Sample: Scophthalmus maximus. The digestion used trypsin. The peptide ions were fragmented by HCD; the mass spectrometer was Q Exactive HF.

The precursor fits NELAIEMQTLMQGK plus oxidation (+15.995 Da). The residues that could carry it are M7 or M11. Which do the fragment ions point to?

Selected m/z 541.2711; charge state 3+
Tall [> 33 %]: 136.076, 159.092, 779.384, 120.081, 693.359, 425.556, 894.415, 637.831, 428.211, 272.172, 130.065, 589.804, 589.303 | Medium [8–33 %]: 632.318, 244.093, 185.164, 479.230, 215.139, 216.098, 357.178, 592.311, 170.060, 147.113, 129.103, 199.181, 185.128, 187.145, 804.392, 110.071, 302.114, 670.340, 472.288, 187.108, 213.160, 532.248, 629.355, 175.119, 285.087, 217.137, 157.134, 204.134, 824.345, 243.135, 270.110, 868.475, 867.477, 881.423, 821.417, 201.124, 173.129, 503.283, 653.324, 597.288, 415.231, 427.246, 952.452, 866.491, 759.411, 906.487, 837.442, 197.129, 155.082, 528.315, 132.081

M11, not M7, is consistent with y4 at 479.230, y5 at 592.311 and y6 at 693.359. The modified residue is M11: NELAIEMQTLM[Oxidation]QGK.

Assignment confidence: confident
Peak identities:
129.103	y1-H2O
147.113	y1
187.108	y2-NH3
204.134	y2
216.098	a2
244.093	b2
357.178	b3
415.231	y4-CH4SO
428.211	b4
479.230	y4
528.315	y5-CH4SO
532.248	y9-H2O++
592.311	y5
670.340	b6
693.359	y6
804.392	y7-NH3
821.417	y7
952.452	y8
Probably co-isolated: WDFC[Carbamidomethyl]SIPR/2 at m/z 540.75, with y1 175.119, y2 272.172, b2 302.114, y4 472.288, y5 632.318, y6 779.384, y7 894.415